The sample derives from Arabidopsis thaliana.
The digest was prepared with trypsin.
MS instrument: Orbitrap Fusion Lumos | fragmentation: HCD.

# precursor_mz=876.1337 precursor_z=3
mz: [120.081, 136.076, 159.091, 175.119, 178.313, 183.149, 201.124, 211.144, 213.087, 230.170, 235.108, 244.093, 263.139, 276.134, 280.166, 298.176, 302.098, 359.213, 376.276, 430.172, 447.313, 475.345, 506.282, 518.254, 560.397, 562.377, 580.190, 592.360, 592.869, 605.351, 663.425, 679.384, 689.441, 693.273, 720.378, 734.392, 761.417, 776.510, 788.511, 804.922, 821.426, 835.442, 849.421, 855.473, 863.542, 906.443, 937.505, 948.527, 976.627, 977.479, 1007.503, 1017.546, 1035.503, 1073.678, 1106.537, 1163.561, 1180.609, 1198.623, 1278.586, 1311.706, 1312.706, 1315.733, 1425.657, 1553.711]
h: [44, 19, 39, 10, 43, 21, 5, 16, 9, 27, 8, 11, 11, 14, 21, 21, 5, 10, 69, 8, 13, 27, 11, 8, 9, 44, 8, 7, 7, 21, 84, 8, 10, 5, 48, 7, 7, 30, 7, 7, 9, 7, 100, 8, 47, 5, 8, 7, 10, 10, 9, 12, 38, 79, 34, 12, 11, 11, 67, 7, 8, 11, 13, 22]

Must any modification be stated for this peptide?
Yes - a TMT 6/10/11-plex tag on the N-terminus and a TMT 6/10/11-plex tag on K19.

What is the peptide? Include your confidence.
(tmt)-EFVDEWAGDFQPLSITSVK(tmt)
Assignment confidence: very high

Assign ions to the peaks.
376.276 = y1 +K(tmt), 475.345 = y2 +V, 562.377 = y3 +S, 663.425 = y4 +T, 776.510 = y5 +I, 863.542 = y6 +S, 976.627 = y7 +L, 1073.678 = y8 +P, 359.213 = b1 +(tmt)-E, 506.282 = b2 +F, 605.351 = b3 +V, 720.378 = b4 +D, 849.421 = b5 +E, 1035.503 = b6 +W, 1106.537 = b7 +A, 1163.561 = b8 +G, 1278.586 = b9 +D, 1425.657 = b10 +F, 1553.711 = b11 +Q, 821.426 = a5, 1007.503 = a6, 183.149 = internal PL-28, 201.124 = internal LS, 211.144 = internal PL, 244.093 = internal AGD, 276.134 = internal FQ, 280.166 = internal PLS-18, 298.176 = internal PLS, 430.172 = internal WAGD, 120.081 = F immonium, 159.091 = W immonium, 230.170 = whole tag

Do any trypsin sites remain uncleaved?
No, none.